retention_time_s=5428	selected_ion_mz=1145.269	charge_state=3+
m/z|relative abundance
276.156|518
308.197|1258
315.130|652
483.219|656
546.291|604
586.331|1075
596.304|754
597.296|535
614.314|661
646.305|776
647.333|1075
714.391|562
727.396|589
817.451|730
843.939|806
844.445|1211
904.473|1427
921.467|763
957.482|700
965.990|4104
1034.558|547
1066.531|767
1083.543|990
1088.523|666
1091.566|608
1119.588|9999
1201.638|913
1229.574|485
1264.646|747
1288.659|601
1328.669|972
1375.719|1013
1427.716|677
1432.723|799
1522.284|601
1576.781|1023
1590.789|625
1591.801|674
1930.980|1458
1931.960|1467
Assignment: ANEISVIQNGGIPPIPGSLGSGSSSPISGLTGNVEK (90%)
Modifications: none | Chemical formula: C147H245N41O53 | Intensity explained: 69% | Bond coverage: 16 of 35 | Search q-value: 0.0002 | Species: Mus musculus | Measured neutral mass: 3432.785 Da | Stretches of unproven order: A1-E3, I4-V6, Q8-G11, P13-I15, P16-L19, G20-S21, S25-I27, G29-L30, G32-V34, E35-K36
Peaks accounted for:
y2 276.156
internal IPP 308.197
b3 315.130
y5 546.291
b6-H2O 596.304
b6-NH3 597.296
b6 614.314
y6 647.333
b7 727.396
y8 817.451
y9 904.473
y21-NH3++ 957.482
y21++ 965.990
b11-NH3 1066.531
b11 1083.543
y24++ 1119.588
y12 1201.638
y13 1288.659
y14 1375.719
y15 1432.723
y17 1576.781
y21 1930.980

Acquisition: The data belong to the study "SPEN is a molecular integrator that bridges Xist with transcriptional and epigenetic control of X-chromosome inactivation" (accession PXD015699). The sample is from Mus musculus. Experimental condition: material: nuclear extract; extract: GFP-trap immunoprecipitate. Proteolysis was carried out with trypsin. Instrument: Q Exactive HF-X; fragmentation: HCD.